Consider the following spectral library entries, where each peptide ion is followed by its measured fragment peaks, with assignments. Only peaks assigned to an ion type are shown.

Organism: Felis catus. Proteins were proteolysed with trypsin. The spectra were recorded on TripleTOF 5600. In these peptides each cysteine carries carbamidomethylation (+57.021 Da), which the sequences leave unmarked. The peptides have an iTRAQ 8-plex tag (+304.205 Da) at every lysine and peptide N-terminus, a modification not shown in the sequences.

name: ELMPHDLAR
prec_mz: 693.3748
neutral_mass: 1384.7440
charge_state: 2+
ms2:
  - [110.074, 5, "immonium H"]
  - [175.119, 13, "y_1"]
  - [305.216, 3, "whole tag"]
  - [350.145, 7, "PHD internal"]
  - [359.239, 24, "y_3"]
  - [434.247, 24, "b_1"]
  - [547.343, 15, "b_2"]
  - [678.380, 12, "b_3"]
  - [708.386, 18, "y_6"]
  - [839.414, 9, "y_7"]
  - [952.515, 17, "y_8"]
  - [1027.503, 9, "b_6"]
  - [1385.749, 100, "parent"]
Confidence: 98%

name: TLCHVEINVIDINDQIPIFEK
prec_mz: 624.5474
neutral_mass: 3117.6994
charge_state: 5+
ms2:
  - [110.070, 69, "immonium H"]
  - [305.210, 52, "whole tag"]
  - [451.312, 88, "y_1"]
  - [580.368, 34, "y_2"]
  - [679.384, 36, "b_3"]
  - [727.418, 36, "y_3"]
  - [816.434, 62, "b_4"]
  - [915.514, 46, "b_5"]
  - [937.560, 64, "y_5"]
  - [1044.542, 100, "b_6"]
  - [1157.620, 42, "b_7"]
  - [1271.655, 82, "b_8"]
  - [1370.719, 41, "b_9"]
Confidence: 99%

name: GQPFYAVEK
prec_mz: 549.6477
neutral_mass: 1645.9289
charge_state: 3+
ms2:
  - [136.075, 34, "immonium Y"]
  - [217.131, 21, "PF-CO internal"]
  - [245.128, 6, "PF internal"]
  - [362.229, 23, "b_1"]
  - [451.315, 30, "y_1"]
  - [462.297, 17, "a_2"]
  - [490.290, 100, "b_2"]
  - [562.346, 6, "y_2-H2O"]
  - [580.360, 21, "y_2"]
  - [587.349, 5, "b_3"]
  - [679.419, 9, "y_3"]
  - [706.412, 11, "a_4"]
  - [734.414, 27, "b_4"]
  - [750.467, 6, "y_4"]
  - [897.469, 10, "b_5"]
  - [968.513, 6, "b_6"]
Confidence: 99%